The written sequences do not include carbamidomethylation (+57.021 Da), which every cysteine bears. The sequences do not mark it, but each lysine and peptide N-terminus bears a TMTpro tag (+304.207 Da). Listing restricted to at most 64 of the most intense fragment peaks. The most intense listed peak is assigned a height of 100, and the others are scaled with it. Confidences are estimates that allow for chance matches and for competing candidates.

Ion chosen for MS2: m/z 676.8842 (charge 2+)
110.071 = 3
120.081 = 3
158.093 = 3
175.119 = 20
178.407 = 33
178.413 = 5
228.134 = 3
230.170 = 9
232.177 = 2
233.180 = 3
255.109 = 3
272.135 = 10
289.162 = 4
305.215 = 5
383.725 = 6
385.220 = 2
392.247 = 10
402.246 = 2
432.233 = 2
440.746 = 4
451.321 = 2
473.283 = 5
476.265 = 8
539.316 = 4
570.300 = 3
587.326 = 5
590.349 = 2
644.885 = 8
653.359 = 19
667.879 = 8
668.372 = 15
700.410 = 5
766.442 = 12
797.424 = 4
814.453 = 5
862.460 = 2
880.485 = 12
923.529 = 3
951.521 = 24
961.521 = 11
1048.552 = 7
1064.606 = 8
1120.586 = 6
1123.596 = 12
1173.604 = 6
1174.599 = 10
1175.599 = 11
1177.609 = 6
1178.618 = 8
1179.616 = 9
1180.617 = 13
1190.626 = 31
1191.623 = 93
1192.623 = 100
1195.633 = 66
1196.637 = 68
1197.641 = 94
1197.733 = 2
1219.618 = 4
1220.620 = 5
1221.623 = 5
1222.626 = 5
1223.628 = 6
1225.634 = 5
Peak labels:
y1	175.119
y2	289.162
y3	402.246
y4	473.283
y5	587.326
y6	700.410
y7	814.453
y8	961.521
b1	392.247
b2	539.316
b3	653.359
b4	766.442
b5	880.485
b6	951.521
b7	1064.606
y1-NH3	158.093
y2-NH3	272.135
y3-NH3	385.220
y5-NH3	570.300
y7-NH3	797.424
a6	923.529
p-H2O^2+	667.879
p-NH3^2+	668.372
imm(F)	120.081
intact tag	305.215
Best hit: SFNLNAINR (99%)
Modified residues: only the fixed ones | Elemental formula: C53[13C]7H98N16[15N]2O17 | Monoisotopic mass: 1351.7533 Da | Explained intensity: 23% | Bond coverage: 8 of 8 | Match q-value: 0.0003 | Organism: Homo sapiens | Observed mass: 1351.754 Da | Order not shown by the fragments: none

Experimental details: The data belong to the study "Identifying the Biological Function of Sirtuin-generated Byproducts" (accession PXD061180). The sample was prepared from Homo sapiens. Digestion protease: trypsin. Which instrument and fragmentation? Orbitrap Fusion Lumos and HCD.